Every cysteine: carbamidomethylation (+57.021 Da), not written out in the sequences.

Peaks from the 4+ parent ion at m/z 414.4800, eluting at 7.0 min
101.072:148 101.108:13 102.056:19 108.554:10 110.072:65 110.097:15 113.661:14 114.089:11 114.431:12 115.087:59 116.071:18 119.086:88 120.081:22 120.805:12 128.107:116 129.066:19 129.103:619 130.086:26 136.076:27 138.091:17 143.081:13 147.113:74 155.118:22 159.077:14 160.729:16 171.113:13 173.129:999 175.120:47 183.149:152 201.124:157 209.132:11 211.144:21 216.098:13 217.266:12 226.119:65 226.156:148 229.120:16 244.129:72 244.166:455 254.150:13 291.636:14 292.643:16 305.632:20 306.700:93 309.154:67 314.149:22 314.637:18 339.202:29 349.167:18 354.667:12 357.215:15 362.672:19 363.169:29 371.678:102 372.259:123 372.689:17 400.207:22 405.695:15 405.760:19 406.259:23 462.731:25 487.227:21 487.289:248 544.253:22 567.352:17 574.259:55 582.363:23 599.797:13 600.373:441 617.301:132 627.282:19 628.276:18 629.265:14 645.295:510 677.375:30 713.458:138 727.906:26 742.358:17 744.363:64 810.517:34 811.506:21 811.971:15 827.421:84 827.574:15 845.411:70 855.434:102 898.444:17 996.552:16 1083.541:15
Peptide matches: {"TVTNDRSAPILDKPK": 0.90}
Mods: none
Chemical formula: C71H123N21O24
Calculated monoisotopic mass: 1653.9050 Da
Matched intensity: 61%
Source protein: WAS/WASL-interacting protein family member 1 (WIPF1, O43516)
Measured neutral mass: 1653.891 Da
Residues the ladder does not order: T1-V2, N4-A8
Assignments: 101.108: immonium K; 129.103: y1-H2O; 130.086: y1-NH3; 147.113: y1; 159.077: int(SA); 173.129: a2; 183.149: int(PI-CO); 201.124: b2; 211.144: int(PI); 216.098: int(TN); 226.156: y2-H2O; 229.120: int(LD); 244.129: int(DK); 244.166: y2; 357.215: int(LDK); 372.259: y3; 405.760: y7^2; 462.731: b9-H2O^2; 487.227: int(TNDR); 487.289: y4; 567.352: int(PILDK); 582.363: y5-H2O; 600.373: y5; 677.375: y12^2; 713.458: y6; 727.906: y13^2; 810.517: y7; 845.411: b8

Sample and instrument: The sample was taken from Homo sapiens. Experimental condition: material: peripheral blood mononuclear cells; treatment: inflammatory stimulation plus dexamethasone; extract: nuclear proteins; method: Q Exactive LC-MS/MS. The proteins were cleaved with trypsin. Fragmentation = HCD.